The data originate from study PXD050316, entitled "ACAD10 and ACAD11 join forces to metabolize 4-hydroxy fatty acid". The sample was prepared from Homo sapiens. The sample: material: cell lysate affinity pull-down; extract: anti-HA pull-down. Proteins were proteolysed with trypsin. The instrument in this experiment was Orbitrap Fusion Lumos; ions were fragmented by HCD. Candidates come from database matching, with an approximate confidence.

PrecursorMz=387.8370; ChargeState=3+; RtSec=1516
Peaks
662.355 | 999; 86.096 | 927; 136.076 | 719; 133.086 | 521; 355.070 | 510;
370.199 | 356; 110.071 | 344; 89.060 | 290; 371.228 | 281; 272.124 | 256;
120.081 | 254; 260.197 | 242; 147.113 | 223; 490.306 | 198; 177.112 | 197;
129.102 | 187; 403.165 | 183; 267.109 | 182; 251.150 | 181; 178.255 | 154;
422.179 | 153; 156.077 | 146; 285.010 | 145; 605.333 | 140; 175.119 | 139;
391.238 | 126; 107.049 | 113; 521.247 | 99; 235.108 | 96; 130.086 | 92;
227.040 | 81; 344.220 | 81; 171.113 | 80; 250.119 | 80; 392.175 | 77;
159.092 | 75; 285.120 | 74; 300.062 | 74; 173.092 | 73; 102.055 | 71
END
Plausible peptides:
1. NYTDFVHEH (confidence 90%)
Mods: none
Elemental formula: C52H68N14O17
Mass error: +0.4 ppm
Explained intensity: 24%
Backbone bonds with an ion: 5 of 8
Protein match: Isoform 2 of Band 4.1-like protein 5 (EPB41L5, Q9HCM4-2)
Location: 475-483
Organism: Homo sapiens
Peptide ends: one end was not made by the enzyme
Fragment annotation: 136.076 Y immonium, 110.071 H immonium, 120.081 F immonium, 267.109 y2-H2O, 422.179 y3, 156.077 y1, 521.247 y4, 250.119 a2, 392.175 y6^2, 285.120 y2, 102.055 E immonium